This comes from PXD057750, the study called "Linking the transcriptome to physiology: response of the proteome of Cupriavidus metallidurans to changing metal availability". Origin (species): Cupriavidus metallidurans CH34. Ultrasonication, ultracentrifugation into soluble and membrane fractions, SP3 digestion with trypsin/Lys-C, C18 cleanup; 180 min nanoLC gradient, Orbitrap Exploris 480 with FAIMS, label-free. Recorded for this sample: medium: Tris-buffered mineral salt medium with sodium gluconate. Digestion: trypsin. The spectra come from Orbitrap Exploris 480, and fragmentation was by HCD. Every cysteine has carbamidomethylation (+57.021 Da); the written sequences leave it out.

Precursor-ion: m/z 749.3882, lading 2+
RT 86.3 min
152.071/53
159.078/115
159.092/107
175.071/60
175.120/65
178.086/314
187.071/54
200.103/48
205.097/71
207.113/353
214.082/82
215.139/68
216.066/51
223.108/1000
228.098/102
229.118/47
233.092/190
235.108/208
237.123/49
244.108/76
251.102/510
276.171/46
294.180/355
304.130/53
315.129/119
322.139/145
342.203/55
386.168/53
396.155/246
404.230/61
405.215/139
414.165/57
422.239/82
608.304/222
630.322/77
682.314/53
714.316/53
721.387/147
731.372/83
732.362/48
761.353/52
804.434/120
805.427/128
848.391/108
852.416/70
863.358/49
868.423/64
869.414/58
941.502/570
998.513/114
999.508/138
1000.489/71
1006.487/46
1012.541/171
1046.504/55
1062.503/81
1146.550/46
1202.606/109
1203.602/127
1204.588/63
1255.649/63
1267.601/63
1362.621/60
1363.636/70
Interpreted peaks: Imm-W = 159.092; y1 = 175.120; a2 = 215.139; y6 = 630.322; y7 = 731.372; y9 = 941.502; y10 = 1012.541; y12 = 1255.649
Shortlist:
#1 EIGWAPITPTEAGR (90%)
Mods: none
Bonds covered: 6 of 13
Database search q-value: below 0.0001
Protein match: Glutamine amidotransferase (Rmet_1579, Q1LN14)
Position in protein: 118-131
Species: Cupriavidus metallidurans
Residues whose order the peaks leave open: E1-I2, G3-W4, P6-I7, P9-G13
Further peaks fit a co-eluting peptide: YSYASSGTCGFGHM[Oxidation]LGEQFK, 3+, precursor 748.32. Ions: b2 = 251.102; y2 = 294.180; b3 = 414.165; y3 = 422.239; y5 = 608.304; y6 = 721.387; y7 = 868.423; y9 = 1062.503